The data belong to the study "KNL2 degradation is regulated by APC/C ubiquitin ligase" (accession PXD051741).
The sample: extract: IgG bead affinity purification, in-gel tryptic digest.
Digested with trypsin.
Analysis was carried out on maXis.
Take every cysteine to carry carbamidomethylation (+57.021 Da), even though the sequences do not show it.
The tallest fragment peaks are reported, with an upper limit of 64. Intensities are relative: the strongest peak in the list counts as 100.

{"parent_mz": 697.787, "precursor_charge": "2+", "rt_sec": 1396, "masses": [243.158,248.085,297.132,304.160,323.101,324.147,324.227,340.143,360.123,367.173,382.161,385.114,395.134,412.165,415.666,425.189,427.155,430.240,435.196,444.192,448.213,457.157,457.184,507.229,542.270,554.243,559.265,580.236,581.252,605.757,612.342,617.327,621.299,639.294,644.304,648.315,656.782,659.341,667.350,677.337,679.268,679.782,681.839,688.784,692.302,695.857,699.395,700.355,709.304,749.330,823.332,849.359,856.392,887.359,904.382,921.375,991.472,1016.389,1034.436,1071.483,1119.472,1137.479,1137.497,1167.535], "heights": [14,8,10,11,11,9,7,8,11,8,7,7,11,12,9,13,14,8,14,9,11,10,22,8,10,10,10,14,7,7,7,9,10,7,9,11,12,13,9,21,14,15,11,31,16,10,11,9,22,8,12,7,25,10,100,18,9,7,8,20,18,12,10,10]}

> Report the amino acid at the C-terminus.
R = arginine.

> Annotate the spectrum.
304.160  y2
360.123  b3-NH3
688.784  p-H2O^2+
692.302  y5
887.359  y7-NH3
904.382  y7
1119.472  y9

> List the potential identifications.
QM[Oxidation]TNPDQEMER - near certain

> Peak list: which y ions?
y2, y5, y7 and y9.

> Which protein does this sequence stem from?
Eukaryotic translation initiation factor isoform 4G-2 (EIF(ISO)4G2, O82233), residues 279 to 289 (other genes whose proteins hold it: 2).